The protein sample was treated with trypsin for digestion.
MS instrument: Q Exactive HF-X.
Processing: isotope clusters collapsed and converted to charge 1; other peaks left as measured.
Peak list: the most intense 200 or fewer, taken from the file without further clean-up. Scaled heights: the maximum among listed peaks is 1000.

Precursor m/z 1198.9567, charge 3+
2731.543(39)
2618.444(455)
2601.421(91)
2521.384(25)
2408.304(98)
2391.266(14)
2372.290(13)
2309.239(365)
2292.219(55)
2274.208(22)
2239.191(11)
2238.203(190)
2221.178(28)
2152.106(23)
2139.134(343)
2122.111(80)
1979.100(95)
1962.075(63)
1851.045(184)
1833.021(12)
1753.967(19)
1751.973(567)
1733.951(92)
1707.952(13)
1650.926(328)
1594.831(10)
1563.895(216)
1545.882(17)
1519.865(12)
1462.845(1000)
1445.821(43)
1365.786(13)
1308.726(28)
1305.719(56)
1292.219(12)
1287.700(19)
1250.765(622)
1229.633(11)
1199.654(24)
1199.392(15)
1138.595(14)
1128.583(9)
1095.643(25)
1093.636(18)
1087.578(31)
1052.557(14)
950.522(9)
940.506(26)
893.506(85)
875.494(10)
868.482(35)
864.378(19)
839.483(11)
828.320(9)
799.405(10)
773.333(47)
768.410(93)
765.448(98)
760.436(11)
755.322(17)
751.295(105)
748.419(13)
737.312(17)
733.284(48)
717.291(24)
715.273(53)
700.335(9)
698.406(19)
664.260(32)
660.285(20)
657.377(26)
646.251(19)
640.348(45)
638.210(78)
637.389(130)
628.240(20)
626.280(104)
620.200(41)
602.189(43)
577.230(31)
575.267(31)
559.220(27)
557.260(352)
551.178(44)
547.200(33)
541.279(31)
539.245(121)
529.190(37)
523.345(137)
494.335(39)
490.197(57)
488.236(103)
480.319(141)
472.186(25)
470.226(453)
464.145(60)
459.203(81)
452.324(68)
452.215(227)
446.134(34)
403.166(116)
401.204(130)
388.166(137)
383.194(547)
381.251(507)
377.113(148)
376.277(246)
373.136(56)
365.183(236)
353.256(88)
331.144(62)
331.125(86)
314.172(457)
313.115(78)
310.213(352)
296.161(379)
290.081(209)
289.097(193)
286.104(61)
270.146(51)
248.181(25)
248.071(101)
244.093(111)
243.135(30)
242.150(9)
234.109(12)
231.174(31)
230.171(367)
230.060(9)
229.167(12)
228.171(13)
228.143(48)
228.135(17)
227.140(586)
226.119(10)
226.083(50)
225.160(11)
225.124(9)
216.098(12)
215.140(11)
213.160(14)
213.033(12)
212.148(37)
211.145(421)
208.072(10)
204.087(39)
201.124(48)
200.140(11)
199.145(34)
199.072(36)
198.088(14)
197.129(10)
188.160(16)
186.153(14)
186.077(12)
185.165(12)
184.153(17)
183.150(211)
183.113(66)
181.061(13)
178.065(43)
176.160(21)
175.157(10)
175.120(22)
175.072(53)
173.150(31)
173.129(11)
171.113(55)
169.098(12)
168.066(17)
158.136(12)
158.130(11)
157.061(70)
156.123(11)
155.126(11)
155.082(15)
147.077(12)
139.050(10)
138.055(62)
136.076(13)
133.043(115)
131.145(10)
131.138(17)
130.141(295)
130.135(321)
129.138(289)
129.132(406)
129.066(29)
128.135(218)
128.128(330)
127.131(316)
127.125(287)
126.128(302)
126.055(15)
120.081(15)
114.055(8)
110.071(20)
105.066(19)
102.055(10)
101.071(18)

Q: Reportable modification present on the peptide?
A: Yes: acetylation on the N-terminus, carbamidomethylation on C7, carbamidomethylation on C15, a TMT 6/10/11-plex tag on K23 and a TMT 6/10/11-plex tag on K28.

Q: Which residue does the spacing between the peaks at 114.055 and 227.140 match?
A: Subtraction gives 113.085, which matches the residue mass of leucine or isoleucine (L/I) (113.084).

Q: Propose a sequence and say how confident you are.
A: (+42.01)-AISSSSC(+57.02)ELPLVAVC(+57.02)QVTSTPDK(+229.16)QQNFK(+229.16)
Confidence: high

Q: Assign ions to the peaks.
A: Q immonium 101.071, E immonium 102.055, b1 114.055, F immonium 120.081, tag reporter 126.128, tag reporter 127.125, tag reporter 127.131, tag reporter 128.128, tag reporter 128.135, tag reporter 129.132, tag reporter 129.138, tag reporter 130.135, tag reporter 130.141, tag reporter 131.138, tag reporter 131.145, C(cam) immonium 133.043, internal SS-28 147.077, internal SS-18 157.061, internal VA 171.113, internal IS-28 173.129, internal SS 175.072, internal IS-18 183.113, internal LP-28 183.150, internal LP-28 iso1 184.153, internal LV-28 185.165, a2 199.145, internal QV-28 200.140, internal IS 201.124, internal LP 211.145, internal LP iso1 212.148, internal LV 213.160, internal EL-28 215.140, internal EL-18 225.124, b2 227.140, internal QV 228.135, b2 iso1 228.143, internal SC(+57.02)-18 230.060, intact tag 230.171, intact tag iso1 231.174, internal EL 243.135, internal SC(+57.02) 248.071, internal C(+57.02)Q 289.097, internal C(+57.02)E 290.081, b3-18 296.161, internal PLV 310.213, b3 314.172, internal AVC(+57.02) 331.144, y1 376.277, internal SC(+57.02)E 377.113, internal PLVA 381.251, b4-18 383.194, internal VC(+57.02)Q 388.166, b4 401.204, internal C(+57.02)EL 403.166, internal AVC(+57.02)Q 459.203, internal SSC(+57.02)E 464.145, b5-18 470.226, internal PLVAV 480.319, b5 488.236, internal SC(+57.02)EL 490.197, y2 523.345, b6-18 557.260, b6 575.267, y3 637.389, internal PLVAVC(+57.02) 640.348, internal PDK(+229.16)Q 698.406, b7-18 717.291, y4-17 748.419, y4 765.448, y5 893.506, internal PDK(+229.16)QQN 940.506, y6 1250.765, y7 1365.786, y8-17 1445.821, y8 1462.845, y9-18 1545.882, y9 1563.895, y10 1650.926, y11-18 1733.951, y11 1751.973, y12-18 1833.021, y12 1851.045, y13-17 1962.075, y13 1979.100, y14-17 2122.111, y14 2139.134, y15-17 2221.178, y15 2238.203, y15 iso1 2239.191, y16-17 2292.219, y16 2309.239, y17-17 2391.266, y17 2408.304, y18 2521.384, y19-17 2601.421, y19 2618.444, y20 2731.543

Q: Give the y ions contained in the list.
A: y1, y2, y3, y4, y5, y6, y7, y8, y9, y10, y11, y12, y13, y14, y15, y16, y17, y18, y19 and y20.